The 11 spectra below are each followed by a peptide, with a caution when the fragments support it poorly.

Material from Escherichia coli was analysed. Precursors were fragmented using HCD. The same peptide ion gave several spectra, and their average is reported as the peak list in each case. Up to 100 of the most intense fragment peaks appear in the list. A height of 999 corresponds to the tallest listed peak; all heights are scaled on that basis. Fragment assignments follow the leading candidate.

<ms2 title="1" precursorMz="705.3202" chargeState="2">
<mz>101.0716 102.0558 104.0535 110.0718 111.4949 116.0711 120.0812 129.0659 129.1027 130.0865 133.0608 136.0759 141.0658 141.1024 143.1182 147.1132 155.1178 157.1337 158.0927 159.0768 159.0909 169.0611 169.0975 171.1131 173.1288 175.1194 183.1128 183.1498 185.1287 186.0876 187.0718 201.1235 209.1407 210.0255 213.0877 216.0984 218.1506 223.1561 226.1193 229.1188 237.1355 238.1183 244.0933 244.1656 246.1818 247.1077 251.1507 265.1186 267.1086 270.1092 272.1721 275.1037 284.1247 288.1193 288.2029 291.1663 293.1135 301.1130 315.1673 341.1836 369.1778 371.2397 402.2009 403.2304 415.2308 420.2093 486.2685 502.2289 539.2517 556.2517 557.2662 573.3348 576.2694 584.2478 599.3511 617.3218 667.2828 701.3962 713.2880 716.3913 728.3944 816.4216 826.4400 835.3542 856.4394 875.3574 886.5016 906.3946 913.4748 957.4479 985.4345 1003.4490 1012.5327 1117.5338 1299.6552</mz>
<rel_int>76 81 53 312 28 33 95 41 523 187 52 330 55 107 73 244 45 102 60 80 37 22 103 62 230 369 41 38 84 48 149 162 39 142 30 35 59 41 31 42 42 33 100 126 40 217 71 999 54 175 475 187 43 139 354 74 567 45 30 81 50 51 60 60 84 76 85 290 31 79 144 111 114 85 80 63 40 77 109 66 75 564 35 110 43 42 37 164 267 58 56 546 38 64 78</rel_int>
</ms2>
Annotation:
147.1132,y1
291.1663,y3
420.2093,y4
557.2662,y5
1117.5338,y10
293.1135,b2
129.1027,y1-H2O
130.0865,y1-NH3
402.2009,y4-H2O
275.1037,b2-H2O
102.0558,a1
265.1186,a2
110.0718,imm(H)
136.0759,imm(Y)
Leading candidate: EYLPASY(no)HEGSK, probability 0.90
Mods: nitrosylation on Y7; Cleavages seen: 5 of 11; Source protein: Bifunctional aldehyde-alcohol dehydrogenase AdhE (adhE, P0A9Q7); Organism: Escherichia coli; Residues the ladder does not order: E1-Y2, L3-Y7, G10-S11

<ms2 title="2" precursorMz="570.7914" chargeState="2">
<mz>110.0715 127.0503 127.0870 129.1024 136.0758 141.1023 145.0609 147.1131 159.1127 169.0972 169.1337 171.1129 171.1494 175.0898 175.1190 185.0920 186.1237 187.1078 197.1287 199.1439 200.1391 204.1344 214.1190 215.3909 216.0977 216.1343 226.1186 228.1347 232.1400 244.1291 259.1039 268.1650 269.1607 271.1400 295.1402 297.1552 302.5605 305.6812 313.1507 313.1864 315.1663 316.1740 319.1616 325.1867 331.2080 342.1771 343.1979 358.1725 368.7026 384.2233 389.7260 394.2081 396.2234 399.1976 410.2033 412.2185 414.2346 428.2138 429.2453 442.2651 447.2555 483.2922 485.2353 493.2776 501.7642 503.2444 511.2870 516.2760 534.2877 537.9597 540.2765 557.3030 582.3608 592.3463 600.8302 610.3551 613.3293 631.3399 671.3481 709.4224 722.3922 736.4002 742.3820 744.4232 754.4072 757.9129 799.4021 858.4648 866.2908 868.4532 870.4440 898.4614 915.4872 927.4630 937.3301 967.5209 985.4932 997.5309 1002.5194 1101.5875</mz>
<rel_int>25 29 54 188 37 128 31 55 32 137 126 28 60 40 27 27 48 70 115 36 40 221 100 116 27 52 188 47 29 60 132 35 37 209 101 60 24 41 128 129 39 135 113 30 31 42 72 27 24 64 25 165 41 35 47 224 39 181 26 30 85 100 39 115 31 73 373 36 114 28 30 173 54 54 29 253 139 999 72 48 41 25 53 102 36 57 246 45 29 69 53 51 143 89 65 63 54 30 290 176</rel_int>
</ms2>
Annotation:
175.1190,y1
232.1400,y2
331.2080,y3
557.3030,y5
671.3481,y6
742.3820,y7
799.4021,y8
870.4440,y9
927.4630,y10
214.1190,b2
271.1400,b3
342.1771,b4
399.1976,b5
540.2765,y5-NH3
186.1237,a2
Leading candidate: (carb)-GLGAGANPEVGR, probability 0.90
Mods: carbamylation on the N-terminus; Cleavages seen: 9 of 11; Source protein: Cell division protein FtsZ (ftsZ, P0A9A6); Organism: Escherichia coli; Residues the ladder does not order: G1-L2, P8-E9

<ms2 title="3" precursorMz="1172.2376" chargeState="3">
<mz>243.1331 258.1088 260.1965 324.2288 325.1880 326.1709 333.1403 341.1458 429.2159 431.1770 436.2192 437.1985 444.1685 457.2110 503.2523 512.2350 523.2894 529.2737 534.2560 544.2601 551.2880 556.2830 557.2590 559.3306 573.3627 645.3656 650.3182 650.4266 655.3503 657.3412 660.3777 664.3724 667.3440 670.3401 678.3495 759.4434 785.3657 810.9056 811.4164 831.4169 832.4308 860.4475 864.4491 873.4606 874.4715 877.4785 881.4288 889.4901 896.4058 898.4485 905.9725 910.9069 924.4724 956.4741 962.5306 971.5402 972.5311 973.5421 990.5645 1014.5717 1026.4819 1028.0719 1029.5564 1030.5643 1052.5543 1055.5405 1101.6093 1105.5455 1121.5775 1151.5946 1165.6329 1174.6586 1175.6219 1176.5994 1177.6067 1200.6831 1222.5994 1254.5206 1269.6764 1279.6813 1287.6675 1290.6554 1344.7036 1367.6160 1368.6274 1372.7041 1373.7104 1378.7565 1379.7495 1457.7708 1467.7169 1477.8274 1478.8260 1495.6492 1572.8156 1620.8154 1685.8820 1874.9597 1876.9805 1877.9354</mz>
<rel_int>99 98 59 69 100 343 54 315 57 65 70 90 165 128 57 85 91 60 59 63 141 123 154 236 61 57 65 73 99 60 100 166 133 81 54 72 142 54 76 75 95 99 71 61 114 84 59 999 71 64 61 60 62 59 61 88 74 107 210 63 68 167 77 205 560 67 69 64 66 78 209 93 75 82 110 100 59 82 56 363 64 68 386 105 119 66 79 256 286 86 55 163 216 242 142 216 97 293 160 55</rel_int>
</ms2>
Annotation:
645.3656,y6
889.4901,y8
1052.5543,y9
1165.6329,y10
1279.6813,y11
1378.7565,y12
1477.8274,y13
326.1709,internal-PID
1379.7495,y12 isotope
1478.8260,y13 isotope
Leading candidate: QDDAIMEEHQIQPIDM(co2)VVVNLYPFAQTVAR, probability 0.60

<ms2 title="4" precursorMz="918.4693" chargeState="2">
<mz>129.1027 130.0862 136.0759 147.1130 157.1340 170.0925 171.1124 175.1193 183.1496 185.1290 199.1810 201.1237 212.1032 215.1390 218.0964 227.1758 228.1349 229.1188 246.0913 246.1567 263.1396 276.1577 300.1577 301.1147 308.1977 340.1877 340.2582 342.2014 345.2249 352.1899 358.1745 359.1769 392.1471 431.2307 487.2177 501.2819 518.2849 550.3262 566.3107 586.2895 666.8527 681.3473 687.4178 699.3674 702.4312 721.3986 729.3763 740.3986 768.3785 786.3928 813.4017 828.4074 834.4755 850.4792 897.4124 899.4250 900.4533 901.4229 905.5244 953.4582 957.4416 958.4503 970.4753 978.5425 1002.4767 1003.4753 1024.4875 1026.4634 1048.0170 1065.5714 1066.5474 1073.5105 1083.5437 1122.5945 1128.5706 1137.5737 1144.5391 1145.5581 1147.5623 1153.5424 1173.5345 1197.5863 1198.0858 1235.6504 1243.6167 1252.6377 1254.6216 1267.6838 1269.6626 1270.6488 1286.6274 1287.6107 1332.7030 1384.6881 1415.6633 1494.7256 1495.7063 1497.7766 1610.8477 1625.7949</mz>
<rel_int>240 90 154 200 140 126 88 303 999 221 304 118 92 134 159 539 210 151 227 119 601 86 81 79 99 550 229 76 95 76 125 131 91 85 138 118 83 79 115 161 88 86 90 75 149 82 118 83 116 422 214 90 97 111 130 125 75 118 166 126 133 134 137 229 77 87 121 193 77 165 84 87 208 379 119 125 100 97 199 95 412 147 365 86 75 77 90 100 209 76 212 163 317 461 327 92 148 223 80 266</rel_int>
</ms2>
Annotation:
147.1130,y1
276.1577,y2
518.2849,y4
681.3473,y5
768.3785,y6
897.4124,y7
1026.4634,y8
1173.5345,y9
1286.6274,y10
1415.6633,y11
1625.7949,y13
813.4017,y13^2+
308.1977,b3
550.3262,b5
129.1027,y1-H2O
130.0862,y1-NH3
1137.5737,b10-H2O
183.1496,a2
340.1877,internal-PIE
729.3763,internal-PIEIFE
136.0759,imm(Y)
1287.6107,y10 isotope
Leading candidate: PLPIEIFEESYLEEK, probability 0.99
Mods: none; Cleavages seen: 12 of 14; Source protein: Probable cyclic di-GMP phosphodiesterase PdeK (pdeK, P37649); Organism: Escherichia coli; Residues the ladder does not order: P1-L2, L12-E13

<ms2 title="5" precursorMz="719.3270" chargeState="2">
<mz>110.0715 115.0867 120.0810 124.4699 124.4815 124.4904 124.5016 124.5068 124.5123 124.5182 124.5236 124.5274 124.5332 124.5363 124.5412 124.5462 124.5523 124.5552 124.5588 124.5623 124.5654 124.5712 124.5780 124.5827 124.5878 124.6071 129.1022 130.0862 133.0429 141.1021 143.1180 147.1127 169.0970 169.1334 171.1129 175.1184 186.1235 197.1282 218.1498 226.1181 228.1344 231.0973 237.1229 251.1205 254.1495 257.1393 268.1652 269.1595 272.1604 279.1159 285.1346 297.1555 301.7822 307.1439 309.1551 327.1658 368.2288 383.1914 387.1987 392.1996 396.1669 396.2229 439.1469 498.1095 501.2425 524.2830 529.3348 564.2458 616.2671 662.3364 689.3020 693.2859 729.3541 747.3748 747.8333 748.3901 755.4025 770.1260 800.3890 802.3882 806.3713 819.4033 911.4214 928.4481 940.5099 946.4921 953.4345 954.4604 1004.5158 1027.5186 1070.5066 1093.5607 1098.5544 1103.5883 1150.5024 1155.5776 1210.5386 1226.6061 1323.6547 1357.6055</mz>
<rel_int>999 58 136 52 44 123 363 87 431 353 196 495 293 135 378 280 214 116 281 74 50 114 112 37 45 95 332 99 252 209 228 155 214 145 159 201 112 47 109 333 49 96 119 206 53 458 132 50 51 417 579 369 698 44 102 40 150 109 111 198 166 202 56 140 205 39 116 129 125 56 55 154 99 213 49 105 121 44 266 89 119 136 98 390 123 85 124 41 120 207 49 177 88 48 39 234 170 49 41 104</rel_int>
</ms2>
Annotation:
147.1127,y1
218.1498,y2
285.1346,b2
689.3020,b5
802.3882,b6
129.1022,y1-H2O
130.0862,y1-NH3
396.1669,b3-H2O
257.1393,a2
110.0715,imm(H)
120.0810,imm(F)
Leading candidate: HFEQFIESGC(ac)AK, probability 0.90
Mods: acetylation on C10; Cleavages seen: 5 of 11; Source protein: Bifunctional chorismate mutase/prephenate dehydratase (pheA, P0A9J8); Organism: Escherichia coli; Residues the ladder does not order: H1-F2, E3-F5, E7-C10

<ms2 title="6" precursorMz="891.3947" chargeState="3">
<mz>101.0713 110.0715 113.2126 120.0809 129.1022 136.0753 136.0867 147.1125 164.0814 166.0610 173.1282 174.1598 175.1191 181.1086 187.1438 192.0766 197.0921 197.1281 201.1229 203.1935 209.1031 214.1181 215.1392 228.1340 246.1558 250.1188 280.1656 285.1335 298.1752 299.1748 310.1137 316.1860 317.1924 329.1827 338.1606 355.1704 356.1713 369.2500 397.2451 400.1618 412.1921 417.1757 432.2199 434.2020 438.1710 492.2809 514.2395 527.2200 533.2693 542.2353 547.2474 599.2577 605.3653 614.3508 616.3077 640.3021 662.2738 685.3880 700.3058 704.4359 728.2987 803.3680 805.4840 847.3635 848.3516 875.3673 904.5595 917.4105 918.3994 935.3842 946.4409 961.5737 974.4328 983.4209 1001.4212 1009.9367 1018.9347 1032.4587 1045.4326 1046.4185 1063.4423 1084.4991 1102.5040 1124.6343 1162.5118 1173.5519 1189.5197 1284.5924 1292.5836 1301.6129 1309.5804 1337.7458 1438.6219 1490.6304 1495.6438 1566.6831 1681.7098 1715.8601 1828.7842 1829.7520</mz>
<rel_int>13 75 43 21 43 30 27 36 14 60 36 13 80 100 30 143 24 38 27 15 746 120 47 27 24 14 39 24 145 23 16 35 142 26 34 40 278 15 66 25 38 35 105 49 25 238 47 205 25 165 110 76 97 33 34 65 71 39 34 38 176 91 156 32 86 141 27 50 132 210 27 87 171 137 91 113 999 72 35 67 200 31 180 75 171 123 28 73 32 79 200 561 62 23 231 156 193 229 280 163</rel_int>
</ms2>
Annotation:
175.1191,y1
246.1558,y2
317.1924,y3
432.2199,y4
547.2474,y5
662.2738,y6
848.3516,y7
935.3842,y8
1063.4423,y9
1162.5118,y10
1309.5804,y11
1438.6219,y12
1495.6438,y13
1566.6831,y14
1681.7098,y15
1828.7842,y16
983.4209,y17^2+
1018.9347,y18^2+
1045.4326,y9-H2O
1046.4185,y9-NH3
1009.9367,y18-H2O^2+
974.4328,b7-NH3
356.1713,internal-AHF
400.1618,internal-HFD
101.0713,imm(Q)
110.0715,imm(H)
120.0809,imm(F)
136.0753,imm(Y)
Leading candidate: C(cam)YRRAHFDAGEFVQSWDDDAAR, probability 0.99
Mods: carbamidomethylation on C1; Cleavages seen: 18 of 21; Source protein: Hydrogenase-1 small chain (hyaA, P69739); Organism: Escherichia coli; Residues the ladder does not order: C1-R4

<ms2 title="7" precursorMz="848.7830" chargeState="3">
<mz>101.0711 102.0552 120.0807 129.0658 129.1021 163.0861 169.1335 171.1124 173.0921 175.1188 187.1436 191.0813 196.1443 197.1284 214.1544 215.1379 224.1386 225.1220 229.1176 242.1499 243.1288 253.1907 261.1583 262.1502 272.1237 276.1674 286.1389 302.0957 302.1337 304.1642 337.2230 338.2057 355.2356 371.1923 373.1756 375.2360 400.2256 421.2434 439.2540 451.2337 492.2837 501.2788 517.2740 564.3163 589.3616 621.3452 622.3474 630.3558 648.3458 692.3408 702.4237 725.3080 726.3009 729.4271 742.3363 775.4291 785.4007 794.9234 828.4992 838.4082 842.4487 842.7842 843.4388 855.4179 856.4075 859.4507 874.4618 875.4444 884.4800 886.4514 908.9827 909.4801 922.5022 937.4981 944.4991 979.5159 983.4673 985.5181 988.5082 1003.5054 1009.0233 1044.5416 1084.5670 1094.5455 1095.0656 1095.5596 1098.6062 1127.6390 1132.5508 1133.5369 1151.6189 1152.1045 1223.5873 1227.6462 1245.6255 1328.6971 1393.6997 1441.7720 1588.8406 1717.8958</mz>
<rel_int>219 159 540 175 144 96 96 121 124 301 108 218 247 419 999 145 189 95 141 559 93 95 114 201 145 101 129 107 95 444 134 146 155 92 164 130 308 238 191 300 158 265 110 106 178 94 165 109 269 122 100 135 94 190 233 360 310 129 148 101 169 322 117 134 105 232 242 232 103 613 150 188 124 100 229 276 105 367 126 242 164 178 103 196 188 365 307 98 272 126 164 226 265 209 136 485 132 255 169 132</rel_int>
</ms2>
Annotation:
175.1188,y1
400.2256,y3
501.2788,y4
648.3458,y5
785.4007,y6
886.4514,y7
985.5181,y8
1098.6062,y9
1227.6462,y10
1328.6971,y11
1441.7720,y12
909.4801,y15^2+
1095.5596,y19^2+
1152.1045,y20^2+
242.1499,b2
355.2356,b3
224.1386,b2-H2O
225.1220,b2-NH3
337.2230,b3-H2O
338.2057,b3-NH3
439.2540,b4-NH3
937.4981,b9-H2O
101.0711,a1
214.1544,a2
842.7842,precursor-H2O^3+
171.1124,internal-AV
173.0921,internal-TA
187.1436,internal-LT-CO
197.1284,internal-LT-H2O
215.1379,internal-LT
229.1176,internal-VE
272.1237,internal-AEA
302.1337,internal-TAE
371.1923,internal-AEAV
373.1756,internal-TAEA
102.0552,imm(E)
120.0807,imm(F)
Leading candidate: QILTAEAVEF(deam)LTELVTHFTPQR, probability 0.99
Mods: deamidation on F10; Cleavages seen: 14 of 21; Source protein: Malate synthase A (aceB, P08997); Organism: Escherichia coli; Residues the ladder does not order: Q1-I2, T4-A7, V8-F10, P20-Q21

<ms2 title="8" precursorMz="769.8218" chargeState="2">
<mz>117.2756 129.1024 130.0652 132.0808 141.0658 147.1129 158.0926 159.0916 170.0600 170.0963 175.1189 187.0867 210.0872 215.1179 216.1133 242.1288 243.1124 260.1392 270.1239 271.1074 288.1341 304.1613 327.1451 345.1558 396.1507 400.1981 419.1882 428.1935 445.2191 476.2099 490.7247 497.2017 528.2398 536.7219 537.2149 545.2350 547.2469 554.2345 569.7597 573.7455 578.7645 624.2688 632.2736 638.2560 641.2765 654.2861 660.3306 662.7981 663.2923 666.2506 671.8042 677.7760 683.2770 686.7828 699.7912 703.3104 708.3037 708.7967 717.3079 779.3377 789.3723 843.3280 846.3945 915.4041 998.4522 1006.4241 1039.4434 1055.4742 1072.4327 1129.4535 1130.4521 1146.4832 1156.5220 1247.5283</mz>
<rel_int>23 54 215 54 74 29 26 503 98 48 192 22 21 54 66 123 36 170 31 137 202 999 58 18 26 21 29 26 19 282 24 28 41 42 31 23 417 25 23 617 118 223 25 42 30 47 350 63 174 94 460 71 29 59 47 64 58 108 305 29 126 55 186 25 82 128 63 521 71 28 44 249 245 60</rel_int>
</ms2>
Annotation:
175.1189,y1
304.1613,y2
419.1882,y3
476.2099,y4
547.2469,y5
660.3306,y6
789.3723,y7
846.3945,y8
1006.4241,y9
288.1341,b2
345.1558,b3
158.0926,y1-NH3
270.1239,b2-H2O
327.1451,b3-H2O
260.1392,a2
159.0916,imm(W)
Leading candidate: WTGM(cam)C(cam)GELAGDER, probability 0.99
Mods: carbamidomethylation on M4 and carbamidomethylation on C5; Cleavages seen: 11 of 12; Source protein: Phosphoenolpyruvate-protein phosphotransferase (ptsI, P08839); Organism: Escherichia coli; Residues the ladder does not order: W1-T2

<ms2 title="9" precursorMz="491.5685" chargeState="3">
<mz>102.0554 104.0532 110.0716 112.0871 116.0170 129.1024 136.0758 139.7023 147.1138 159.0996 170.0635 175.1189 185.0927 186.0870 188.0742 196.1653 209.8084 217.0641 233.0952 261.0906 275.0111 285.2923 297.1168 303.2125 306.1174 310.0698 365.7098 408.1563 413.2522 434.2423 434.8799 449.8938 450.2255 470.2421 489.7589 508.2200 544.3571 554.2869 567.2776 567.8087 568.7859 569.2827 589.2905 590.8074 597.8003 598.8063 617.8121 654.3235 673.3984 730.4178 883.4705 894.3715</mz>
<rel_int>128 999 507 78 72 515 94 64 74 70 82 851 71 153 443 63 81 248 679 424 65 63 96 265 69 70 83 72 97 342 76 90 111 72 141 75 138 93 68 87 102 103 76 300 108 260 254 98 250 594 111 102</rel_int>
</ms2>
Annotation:
175.1189,y1
303.2125,y2
544.3571,y4
673.3984,y5
730.4178,y6
365.7098,y6^2+
434.2423,y7^2+
598.8063,y10^2+
489.7589,y8-NH3^2+
654.3235,y11-H2O^2+
102.0554,imm(E)
104.0532,imm(M)
110.0716,imm(H)
112.0871,imm(R-NH3)
Leading candidate: M(ox)EG(ox)QQHGEQLKR, probability 0.98
Mods: oxidation on M1 and oxidation on G3; Cleavages seen: 7 of 11; Source protein: Aromatic amino acid transport protein AroP (aroP, P15993); Organism: Escherichia coli; Residues the ladder does not order: M1-E2, G3-Q5, Q9-L10

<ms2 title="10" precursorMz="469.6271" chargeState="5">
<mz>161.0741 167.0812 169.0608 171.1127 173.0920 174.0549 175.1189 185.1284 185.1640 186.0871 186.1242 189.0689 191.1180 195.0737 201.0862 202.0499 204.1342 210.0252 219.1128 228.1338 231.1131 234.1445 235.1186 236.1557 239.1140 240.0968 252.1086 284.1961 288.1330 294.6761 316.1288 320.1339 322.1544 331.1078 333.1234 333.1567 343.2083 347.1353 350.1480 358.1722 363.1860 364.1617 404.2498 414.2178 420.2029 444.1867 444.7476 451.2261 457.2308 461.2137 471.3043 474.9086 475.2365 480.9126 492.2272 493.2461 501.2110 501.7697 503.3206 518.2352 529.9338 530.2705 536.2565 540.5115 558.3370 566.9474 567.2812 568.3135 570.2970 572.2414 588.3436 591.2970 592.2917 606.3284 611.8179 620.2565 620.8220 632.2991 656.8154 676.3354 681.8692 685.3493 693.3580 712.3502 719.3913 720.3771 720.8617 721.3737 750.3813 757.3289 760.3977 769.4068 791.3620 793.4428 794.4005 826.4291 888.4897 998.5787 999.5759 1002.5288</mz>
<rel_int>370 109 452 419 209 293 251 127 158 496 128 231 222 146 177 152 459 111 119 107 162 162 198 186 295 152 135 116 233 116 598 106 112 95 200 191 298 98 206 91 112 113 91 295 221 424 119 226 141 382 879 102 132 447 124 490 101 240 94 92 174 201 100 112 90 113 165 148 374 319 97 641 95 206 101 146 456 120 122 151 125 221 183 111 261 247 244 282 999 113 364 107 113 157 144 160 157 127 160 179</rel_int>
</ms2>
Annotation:
204.1342,y2
588.3436,y5
294.6761,y5^2+
760.3977,y7
888.4897,y8
444.7476,y8^2+
1002.5288,y9
501.7697,y9^2+
570.2970,y10^2+
620.8220,y11^2+
414.2178,y11^3+
685.3493,y12^2+
457.2308,y12^3+
720.8617,y13^2+
480.9126,y13^3+
186.0871,b2
186.1242,y2-H2O
611.8179,y11-H2O^2+
676.3354,y12-H2O^2+
712.3502,y13-NH3^2+
169.0608,b2-NH3
721.3737,y13^2+ isotope
Leading candidate: ANPWQQF(diox)AETHNKGDRVEGK, probability 0.99
Mods: dioxidation on F7; Cleavages seen: 10 of 19; Source protein: Small ribosomal subunit protein bS1 (rpsA, P0AG67); Organism: Escherichia coli; Residues the ladder does not order: A1-N2, P3-F7, G14-D15, R16-E18, G19-K20

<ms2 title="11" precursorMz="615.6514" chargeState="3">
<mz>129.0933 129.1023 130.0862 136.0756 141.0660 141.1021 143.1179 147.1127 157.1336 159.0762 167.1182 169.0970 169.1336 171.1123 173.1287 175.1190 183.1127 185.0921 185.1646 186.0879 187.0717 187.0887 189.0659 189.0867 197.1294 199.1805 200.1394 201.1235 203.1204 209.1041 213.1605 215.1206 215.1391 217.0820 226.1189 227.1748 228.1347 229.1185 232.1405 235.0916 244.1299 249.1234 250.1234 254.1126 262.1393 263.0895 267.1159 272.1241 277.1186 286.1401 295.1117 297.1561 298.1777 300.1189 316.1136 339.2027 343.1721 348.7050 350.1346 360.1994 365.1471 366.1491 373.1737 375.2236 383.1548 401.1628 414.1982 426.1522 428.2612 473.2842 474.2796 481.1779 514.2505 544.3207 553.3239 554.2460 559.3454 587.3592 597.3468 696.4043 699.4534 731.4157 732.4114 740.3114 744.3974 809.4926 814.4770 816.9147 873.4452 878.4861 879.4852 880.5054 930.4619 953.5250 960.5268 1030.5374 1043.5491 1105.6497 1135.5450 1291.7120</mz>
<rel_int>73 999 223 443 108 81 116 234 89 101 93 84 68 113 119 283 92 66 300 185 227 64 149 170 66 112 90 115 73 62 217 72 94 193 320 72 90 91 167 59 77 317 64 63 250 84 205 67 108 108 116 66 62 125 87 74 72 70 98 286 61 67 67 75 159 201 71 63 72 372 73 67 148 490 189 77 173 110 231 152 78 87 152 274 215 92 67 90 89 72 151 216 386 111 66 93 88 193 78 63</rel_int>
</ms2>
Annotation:
147.1127,y1
262.1393,y2
375.2236,y3
559.3454,y5
696.4043,y6
348.7050,y6^2+
809.4926,y7
1105.6497,y10
553.3239,y10^2+
1291.7120,y12
554.2460,b4
740.3114,b6
129.1023,y1-H2O
130.0862,y1-NH3
244.1299,y2-H2O
544.3207,y10-H2O^2+
373.1737,b3-H2O
187.0887,b3-H2O^2+
297.1561,internal-PQA
350.1346,internal-YAD
366.1491,internal-MYA
426.1522,internal-MMY
481.1779,internal-MYAD
136.0756,imm(Y)
Leading candidate: KMMYADPQALHALLDK, probability 0.99
Mods: none; Cleavages seen: 8 of 15; Source protein: Uroporphyrinogen decarboxylase (hemE, P29680); Organism: Escherichia coli; Residues the ladder does not order: K1-Y4, A5-D6, P7-A9, A12-L13